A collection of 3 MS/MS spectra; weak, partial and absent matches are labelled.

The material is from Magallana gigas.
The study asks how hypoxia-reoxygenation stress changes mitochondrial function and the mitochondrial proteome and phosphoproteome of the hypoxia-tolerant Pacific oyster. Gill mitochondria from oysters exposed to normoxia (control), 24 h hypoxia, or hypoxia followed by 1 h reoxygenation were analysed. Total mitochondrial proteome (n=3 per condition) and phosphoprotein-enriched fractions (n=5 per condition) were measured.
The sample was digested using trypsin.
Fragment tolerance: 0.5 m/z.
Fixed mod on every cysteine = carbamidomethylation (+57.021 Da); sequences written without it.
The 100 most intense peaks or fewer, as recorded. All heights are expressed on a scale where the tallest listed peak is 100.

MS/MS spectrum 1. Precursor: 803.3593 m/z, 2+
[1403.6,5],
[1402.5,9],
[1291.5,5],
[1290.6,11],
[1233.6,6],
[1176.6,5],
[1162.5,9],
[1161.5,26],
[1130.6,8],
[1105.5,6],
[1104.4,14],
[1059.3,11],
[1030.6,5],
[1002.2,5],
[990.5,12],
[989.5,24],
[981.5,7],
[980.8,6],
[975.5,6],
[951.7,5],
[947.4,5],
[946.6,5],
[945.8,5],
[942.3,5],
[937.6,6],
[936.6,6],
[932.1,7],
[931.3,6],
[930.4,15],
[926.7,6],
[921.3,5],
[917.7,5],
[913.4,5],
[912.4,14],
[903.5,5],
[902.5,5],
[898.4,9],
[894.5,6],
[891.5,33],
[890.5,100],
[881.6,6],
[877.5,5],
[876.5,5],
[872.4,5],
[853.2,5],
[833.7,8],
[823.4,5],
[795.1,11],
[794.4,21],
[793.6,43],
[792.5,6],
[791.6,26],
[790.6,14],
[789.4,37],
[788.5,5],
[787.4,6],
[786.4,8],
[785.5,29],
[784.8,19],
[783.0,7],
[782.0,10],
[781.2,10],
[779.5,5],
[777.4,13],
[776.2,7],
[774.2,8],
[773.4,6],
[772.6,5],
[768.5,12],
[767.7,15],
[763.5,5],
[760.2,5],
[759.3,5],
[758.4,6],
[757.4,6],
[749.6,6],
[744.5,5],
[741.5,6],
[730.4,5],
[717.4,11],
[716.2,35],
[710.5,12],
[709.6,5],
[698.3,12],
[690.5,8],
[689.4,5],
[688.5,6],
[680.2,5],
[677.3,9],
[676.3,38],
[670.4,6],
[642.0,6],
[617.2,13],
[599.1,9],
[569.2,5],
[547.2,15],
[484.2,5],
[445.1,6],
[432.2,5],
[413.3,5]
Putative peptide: no peptide assigned

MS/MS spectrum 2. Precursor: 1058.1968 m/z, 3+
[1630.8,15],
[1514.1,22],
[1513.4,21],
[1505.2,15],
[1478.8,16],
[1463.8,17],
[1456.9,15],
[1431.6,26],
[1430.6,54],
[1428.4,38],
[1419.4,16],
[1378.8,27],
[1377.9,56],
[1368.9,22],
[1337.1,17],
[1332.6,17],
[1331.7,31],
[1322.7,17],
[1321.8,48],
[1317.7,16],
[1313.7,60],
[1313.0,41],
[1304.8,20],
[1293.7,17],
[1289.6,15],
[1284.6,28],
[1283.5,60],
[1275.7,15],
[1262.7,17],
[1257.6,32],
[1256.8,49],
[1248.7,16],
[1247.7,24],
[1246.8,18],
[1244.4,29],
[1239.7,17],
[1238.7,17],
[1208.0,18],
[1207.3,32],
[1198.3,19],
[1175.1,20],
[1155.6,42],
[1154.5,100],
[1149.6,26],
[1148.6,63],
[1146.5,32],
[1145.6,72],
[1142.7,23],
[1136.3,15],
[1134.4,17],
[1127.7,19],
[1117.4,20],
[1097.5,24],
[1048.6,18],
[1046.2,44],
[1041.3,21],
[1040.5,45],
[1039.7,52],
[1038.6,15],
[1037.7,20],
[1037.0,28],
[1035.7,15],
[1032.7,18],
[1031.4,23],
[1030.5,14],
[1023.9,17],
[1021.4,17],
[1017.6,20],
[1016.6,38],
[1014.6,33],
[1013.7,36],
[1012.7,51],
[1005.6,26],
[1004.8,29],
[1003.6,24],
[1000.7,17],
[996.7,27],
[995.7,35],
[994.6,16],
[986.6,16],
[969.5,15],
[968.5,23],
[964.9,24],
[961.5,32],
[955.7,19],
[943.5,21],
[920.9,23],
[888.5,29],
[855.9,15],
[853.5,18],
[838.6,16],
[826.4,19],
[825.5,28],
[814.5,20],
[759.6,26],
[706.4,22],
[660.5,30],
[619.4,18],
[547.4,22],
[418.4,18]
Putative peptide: no confident match

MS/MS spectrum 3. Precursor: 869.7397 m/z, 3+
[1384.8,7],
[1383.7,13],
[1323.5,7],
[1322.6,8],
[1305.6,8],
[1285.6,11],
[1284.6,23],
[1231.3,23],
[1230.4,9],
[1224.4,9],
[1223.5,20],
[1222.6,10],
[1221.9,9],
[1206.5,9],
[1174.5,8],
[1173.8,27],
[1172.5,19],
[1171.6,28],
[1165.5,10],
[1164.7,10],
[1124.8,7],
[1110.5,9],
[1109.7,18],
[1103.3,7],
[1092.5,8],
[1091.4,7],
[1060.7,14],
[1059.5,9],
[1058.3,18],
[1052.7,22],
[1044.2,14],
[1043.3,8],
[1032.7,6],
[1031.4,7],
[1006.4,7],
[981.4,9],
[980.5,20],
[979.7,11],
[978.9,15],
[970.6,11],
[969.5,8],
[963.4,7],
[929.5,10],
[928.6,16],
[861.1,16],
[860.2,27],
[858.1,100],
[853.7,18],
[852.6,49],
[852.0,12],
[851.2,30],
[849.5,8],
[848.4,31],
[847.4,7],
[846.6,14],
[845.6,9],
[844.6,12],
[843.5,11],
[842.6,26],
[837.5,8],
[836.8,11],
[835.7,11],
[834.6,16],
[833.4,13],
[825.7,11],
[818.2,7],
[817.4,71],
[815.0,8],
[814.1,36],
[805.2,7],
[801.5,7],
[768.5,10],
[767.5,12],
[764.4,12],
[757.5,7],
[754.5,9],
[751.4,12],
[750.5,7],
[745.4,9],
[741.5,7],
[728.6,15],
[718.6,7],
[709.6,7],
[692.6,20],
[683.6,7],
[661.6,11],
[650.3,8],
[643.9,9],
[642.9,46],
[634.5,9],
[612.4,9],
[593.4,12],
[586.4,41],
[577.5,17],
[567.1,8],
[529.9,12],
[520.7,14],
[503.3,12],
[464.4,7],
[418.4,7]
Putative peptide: YTYGICTTVDFDEKYYTPDKK (35%); alternatively CIMDEHGNHKVINHQYGSNPQK via the M+1 peak (10%)
Another sequence also explains some of the peaks.
Assigned peaks (top candidate):
586.4,y(9)^2
751.4,y(6)
847.4,b(14)^2
1109.7,b(18)^2
1171.6,y(9)
1172.5,y(9) 13C
1174.5,b(10)
1231.3,b(20)^2